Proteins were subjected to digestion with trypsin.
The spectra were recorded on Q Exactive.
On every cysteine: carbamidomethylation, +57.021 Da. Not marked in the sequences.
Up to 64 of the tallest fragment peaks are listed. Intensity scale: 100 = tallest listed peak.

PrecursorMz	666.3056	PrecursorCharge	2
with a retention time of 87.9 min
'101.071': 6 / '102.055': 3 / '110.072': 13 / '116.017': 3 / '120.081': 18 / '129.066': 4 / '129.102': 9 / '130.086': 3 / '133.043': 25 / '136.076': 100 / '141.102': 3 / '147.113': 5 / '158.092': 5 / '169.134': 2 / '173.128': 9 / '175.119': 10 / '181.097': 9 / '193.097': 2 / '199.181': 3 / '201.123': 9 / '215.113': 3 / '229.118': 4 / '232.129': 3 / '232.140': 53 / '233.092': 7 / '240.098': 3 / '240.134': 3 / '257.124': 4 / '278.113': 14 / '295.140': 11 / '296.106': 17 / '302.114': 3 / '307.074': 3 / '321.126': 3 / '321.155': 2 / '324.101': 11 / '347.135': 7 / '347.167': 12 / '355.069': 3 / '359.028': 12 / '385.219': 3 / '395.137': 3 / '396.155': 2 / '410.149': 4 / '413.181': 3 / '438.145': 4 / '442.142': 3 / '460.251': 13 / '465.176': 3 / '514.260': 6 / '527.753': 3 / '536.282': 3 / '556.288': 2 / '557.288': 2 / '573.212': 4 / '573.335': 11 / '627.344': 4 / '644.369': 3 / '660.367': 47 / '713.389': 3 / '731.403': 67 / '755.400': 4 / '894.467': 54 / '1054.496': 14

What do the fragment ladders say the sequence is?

Since the precursor at m/z 666.3056 has charge 2+, its neutral mass is 1330.597 Da.

Start at 19.018 (water plus a proton) and follow the y series from the C-terminus:
y1 175.119: +156.101 = R
y2 232.140: +57.021 = G
y3 347.167: +115.027 = possibly D
y4 460.251: +113.084 = L/I
y5 573.335: +113.084 = L/I
y6 660.367: +87.032 = S
y7 731.403: +71.036 = A
y8 894.467: +163.064 = Y
y9 1054.496: +160.029 = C(+57.02)
From the end of the y ladder to the whole peptide (MH+): 277.11 = a gap (could be N + Y, in either order)

In the b series, reading runs from the N-terminus and begins at a proton (1.007):
b? 278.113: +277.106 = a gap (could be N + Y, in either order)
b? 438.145: +160.032 = C(+57.02)

What the steps support is <gap 277.106>CYASLL<gap 115.027>GR; they leave the rest open. Each L may be isoleucine.

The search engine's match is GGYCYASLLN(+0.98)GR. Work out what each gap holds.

The gap of 277.106 is GGY, calculated 277.106.
The gap of 115.027 is N(+0.98), calculated 115.027.
The whole peptide comes to 1330.598 Da, against 1330.597 measured.

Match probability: 0.99
Peak annotations: immonium C(cam) = 133.04, immonium Y = 136.08, y1-NH3 = 158.09, int(SL-CO) = 173.13, y1 = 175.12, int(SL) = 201.12, y2-NH3 = 215.11, int(LN(+0.98)) = 229.12, y2 = 232.14, b3 = 278.11, int(YC-CO) = 296.11, int(YC) = 324.10, y3 = 347.17, int(CYA) = 395.14, a4 = 410.15, b4 = 438.15, y4 = 460.25, y9++ = 527.75, y5 = 573.34, y6 = 660.37, y7-H2O = 713.39, y7 = 731.40, y8 = 894.47, y9 = 1054.50